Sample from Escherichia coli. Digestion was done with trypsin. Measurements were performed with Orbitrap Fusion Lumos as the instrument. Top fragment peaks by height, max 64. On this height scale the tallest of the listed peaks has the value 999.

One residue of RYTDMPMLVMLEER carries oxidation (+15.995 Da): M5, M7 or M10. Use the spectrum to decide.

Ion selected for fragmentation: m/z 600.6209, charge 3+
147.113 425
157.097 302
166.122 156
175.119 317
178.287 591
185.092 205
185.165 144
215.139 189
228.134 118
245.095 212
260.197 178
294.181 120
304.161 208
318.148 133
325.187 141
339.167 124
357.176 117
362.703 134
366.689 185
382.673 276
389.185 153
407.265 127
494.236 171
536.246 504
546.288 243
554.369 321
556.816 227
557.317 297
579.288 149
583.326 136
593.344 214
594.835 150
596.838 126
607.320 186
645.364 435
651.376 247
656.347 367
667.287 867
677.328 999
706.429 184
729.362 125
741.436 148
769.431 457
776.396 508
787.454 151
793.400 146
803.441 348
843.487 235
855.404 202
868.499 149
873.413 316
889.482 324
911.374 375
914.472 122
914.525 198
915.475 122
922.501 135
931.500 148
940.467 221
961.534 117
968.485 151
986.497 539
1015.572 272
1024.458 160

M7 is the modified position, so the peptide reads RYTDMPM[Oxidation]LVMLEER. M7 accounts for b_6^2 at 382.673 and b_5 at 667.287, which M5 cannot do. Ion(s) y_5 at 677.328, y_6 at 776.396 and b_7 at 911.374: match for M7, no match for M10.

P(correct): 0.99
Peak assignments: y_1 at 175.12 | y_2 at 304.16 | y_5^2 at 339.17 | b_6^2 at 382.67 | y_12^3 at 494.24 | b_4 at 536.25 | y_4 at 546.29 | p-CH4SO^3 at 579.29 | b_5 at 667.29 | y_5 at 677.33 | y_6 at 776.40 | y_7 at 889.48 | b_7 at 911.37 | b_8 at 1024.46